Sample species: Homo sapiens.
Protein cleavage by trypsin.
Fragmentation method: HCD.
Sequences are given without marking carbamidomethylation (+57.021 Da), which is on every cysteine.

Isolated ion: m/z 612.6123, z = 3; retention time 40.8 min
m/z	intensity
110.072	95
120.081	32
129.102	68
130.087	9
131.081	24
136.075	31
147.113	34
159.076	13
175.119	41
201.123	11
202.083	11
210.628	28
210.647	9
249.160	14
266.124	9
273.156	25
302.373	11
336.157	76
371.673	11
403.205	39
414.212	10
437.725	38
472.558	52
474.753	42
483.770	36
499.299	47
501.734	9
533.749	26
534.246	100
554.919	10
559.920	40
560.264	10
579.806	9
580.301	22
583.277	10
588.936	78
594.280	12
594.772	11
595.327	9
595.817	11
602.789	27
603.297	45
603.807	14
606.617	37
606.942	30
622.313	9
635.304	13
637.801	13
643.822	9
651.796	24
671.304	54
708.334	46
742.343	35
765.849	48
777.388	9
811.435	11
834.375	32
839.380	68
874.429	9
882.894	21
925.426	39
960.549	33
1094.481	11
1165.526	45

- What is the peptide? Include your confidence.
    ASFDERQPYAHMNGGR (0.99)

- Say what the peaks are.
  110.072: Imm-H, 120.081: Imm-F, 131.081: a2, 136.075: Imm-Y, 159.076: b2, 175.119: y1, 336.157: y6 2+, 371.673: y7 2+, 403.205: y4, 414.212: int ERQ, 501.734: y9 2+, 534.246: y5, 559.920: y14 3+, 588.936: y15 3+, 606.617: prec-H2O 3+, 606.942: prec-NH3 3+, 635.304: y11-NH3 2+, 651.796: b11 2+, 671.304: y6, 708.334: y12 2+, 742.343: y7, 765.849: y13 2+, 834.375: b7, 839.380: y14 2+, 882.894: y15 2+, 1094.481: b9, 1165.526: b10